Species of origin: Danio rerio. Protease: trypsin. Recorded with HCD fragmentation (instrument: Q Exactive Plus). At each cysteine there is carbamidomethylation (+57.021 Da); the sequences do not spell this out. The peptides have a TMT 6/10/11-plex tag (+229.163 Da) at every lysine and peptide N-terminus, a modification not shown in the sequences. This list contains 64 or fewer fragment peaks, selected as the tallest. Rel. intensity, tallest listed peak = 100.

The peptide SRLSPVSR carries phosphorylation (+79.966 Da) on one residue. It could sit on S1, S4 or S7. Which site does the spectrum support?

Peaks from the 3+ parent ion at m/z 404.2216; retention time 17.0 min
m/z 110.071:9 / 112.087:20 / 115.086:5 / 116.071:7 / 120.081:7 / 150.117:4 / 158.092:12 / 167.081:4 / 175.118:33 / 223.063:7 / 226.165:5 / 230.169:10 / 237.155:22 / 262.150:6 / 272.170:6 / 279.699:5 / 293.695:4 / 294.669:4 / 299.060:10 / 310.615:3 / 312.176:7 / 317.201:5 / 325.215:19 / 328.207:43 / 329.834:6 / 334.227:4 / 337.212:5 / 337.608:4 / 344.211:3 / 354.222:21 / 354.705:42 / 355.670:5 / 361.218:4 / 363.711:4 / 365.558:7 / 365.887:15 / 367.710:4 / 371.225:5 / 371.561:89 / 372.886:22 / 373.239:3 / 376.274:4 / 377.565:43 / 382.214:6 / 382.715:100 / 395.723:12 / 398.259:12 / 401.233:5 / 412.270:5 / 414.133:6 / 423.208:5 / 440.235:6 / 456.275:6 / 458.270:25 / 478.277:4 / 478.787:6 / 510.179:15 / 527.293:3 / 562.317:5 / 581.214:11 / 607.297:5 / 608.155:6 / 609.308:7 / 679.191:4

Modification at S4 explains b2^2 at 237.155, b3^2 at 293.695 and b1 at 317.201; modification at S1 does not. S4 fits y2 at 262.150, y3 at 361.218 and y4 at 458.270; the alternative, S7, fails to. S4 is the modified position, so the peptide reads SRLS[Phospho]PVSR.

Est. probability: 0.99
Labelled peaks: 112.087: R-NH3 immonium; 158.092: y1-NH3; 175.118: y1; 230.169: whole tag; 237.155: b2^2; 262.150: y2; 293.695: b3^2; 317.201: b1; 328.207: b4-H3PO4^2; 361.218: y3; 371.561: prec-H3PO4^3; 456.275: b2-NH3; 458.270: y4; 527.293: y5-H3PO4